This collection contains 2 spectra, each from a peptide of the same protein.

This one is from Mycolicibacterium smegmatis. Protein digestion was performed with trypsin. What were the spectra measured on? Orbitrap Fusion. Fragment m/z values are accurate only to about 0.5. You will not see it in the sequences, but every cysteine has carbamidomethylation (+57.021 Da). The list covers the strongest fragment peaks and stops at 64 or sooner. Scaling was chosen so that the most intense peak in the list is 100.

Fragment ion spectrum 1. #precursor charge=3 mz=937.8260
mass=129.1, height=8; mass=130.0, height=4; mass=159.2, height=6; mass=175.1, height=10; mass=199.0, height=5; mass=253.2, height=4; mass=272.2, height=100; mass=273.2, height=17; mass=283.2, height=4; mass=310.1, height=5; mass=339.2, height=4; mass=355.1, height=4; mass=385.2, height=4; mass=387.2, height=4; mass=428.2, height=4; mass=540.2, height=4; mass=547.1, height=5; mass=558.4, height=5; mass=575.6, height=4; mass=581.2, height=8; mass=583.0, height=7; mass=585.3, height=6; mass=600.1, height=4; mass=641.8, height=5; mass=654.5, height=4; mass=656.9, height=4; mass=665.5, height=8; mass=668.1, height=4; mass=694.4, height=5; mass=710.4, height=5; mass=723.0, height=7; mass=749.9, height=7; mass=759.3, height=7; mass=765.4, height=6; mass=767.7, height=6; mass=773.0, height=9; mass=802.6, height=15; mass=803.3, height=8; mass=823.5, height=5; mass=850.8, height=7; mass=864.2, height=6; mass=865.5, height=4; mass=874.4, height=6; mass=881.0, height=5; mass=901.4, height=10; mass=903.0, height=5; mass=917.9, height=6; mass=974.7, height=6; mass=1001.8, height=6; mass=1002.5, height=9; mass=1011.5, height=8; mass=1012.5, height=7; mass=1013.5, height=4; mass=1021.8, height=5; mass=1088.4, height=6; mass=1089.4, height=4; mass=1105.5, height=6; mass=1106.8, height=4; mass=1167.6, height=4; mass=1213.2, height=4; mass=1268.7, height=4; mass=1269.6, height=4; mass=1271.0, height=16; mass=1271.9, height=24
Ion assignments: {"175.1": "y1", "272.2": "y2", "385.2": "b3", "387.2": "y3", "581.2": "y5", "585.3": "b5", "694.4": "y6", "723.0": "b13 2+", "765.4": "y7", "901.4": "b17 2+", "974.7": "b18 2+", "1011.5": "y9", "1088.4": "b10", "1089.4": "b10 13C", "1167.6": "y11", "1213.2": "b23 2+", "1268.7": "y12", "1269.6": "y12 13C", "1271.0": "b24 2+", "1271.9": "y24 2+"}
ID: LRDTVTGEESKLDVTGVFVAIGHDPR (0.99)

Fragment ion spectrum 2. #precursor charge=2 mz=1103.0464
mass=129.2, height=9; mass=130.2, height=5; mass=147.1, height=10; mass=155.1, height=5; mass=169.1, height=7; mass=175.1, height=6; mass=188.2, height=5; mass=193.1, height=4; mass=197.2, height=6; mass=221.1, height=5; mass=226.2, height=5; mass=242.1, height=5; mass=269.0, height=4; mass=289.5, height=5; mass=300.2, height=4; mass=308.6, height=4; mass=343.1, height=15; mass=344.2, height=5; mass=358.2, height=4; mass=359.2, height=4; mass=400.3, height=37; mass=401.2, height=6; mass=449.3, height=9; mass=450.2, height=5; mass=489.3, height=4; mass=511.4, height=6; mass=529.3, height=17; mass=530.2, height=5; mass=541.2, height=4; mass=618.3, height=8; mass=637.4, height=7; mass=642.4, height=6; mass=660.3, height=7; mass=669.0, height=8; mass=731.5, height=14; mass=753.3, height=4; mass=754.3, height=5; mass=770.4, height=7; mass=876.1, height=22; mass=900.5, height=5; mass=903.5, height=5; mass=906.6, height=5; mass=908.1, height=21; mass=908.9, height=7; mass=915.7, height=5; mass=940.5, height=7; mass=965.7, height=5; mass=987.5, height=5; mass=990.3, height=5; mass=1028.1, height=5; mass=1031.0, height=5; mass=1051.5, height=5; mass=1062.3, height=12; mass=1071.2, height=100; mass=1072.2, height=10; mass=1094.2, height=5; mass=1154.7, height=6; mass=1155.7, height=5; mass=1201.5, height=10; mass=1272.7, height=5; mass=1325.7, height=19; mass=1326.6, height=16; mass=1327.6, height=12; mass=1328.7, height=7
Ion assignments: {"129.2": "y1-H2O", "147.1": "y1", "343.1": "y3", "400.3": "y4", "401.2": "y4 13C", "529.3": "y5", "530.2": "y5 13C", "660.3": "b6", "753.3": "y7-NH3", "770.4": "y7", "908.1": "y16 2+", "940.5": "y9", "1051.5": "b9", "1154.7": "y11", "1155.7": "y11 13C"}
ID: FGADLRM[+15.9949]EDVDAVQLEGPVK (0.99)

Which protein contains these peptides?
Thioredoxin reductase (trxB, I7FW12).

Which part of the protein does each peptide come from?
FGADLRMEDVDAVQLEGPVK (77-96), LRDTVTGEESKLDVTGVFVAIGHDPR (220-245).

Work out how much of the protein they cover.
15% of the sequence (46 out of 311 residues).